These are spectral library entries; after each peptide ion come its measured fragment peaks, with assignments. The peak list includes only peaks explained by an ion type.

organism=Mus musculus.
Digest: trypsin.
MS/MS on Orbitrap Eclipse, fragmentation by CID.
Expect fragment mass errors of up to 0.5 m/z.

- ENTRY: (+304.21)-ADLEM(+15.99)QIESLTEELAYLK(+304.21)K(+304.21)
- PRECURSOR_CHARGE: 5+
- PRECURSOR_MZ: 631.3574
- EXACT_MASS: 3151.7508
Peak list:
ion 442.54: 100 y2++
ion 451.57: 44 y1
ion 491.22: 4 b2
ion 499.15: 44 y3++
ion 504.76: 17 b6++
ion 561.56: 53 b7++
ion 580.45: 42 y4++
ion 604.30: 6 b3
ion 616.19: 34 y5++
ion 678.20: 24 y12+++
ion 716.12: 10 y13+++
ion 717.06: 12 b10-H2O++
ion 725.95: 6 b10++
ion 733.49: 14 b4
ion 734.51: 4 b4 M+1
ion 807.78: 9 y15+++
ion 905.67: 11 b13++
ion 962.30: 16 b14++
ion 1008.55: 7 b6
Assignment confidence: 0.99